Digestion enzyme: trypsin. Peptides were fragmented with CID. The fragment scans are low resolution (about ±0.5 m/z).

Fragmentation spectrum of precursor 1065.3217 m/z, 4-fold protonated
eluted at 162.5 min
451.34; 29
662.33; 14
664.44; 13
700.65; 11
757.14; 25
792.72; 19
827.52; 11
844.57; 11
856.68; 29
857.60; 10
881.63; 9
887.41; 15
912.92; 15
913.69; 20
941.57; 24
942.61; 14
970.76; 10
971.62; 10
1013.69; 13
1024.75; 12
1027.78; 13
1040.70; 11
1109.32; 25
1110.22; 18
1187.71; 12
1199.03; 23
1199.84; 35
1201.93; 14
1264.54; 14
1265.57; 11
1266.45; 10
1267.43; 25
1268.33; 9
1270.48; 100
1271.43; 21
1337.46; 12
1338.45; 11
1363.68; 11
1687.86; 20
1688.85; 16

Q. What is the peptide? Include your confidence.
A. {"(+304.21)-K(+304.21)SEMESVLAQLDNYGQQELADLFVNYNVK(+304.21)": "almost certain, 99%"}

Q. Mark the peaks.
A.
451.34  y1
664.44  y3
827.52  y4
941.57  y5
1040.70  y6
1187.71  y7
700.65  b7²⁺
757.14  b8²⁺
792.72  b9²⁺
856.68  b10²⁺
912.92  b11²⁺
970.76  b12²⁺
1027.78  b13²⁺
1109.32  b14²⁺
1201.93  b16²⁺
942.61  y5 M+1

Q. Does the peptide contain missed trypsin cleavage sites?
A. 1; cleavage was missed after K1.

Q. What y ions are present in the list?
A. y1, y3, y4, y5, y6 and y7.

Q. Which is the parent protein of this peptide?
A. Glycine--tRNA ligase (GARS1, P41250), residues 236 to 264.

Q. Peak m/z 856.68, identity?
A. Peak m/z 856.68 -> b10²⁺: the first 10 residues (KSEMESVLAQ), charge 2+.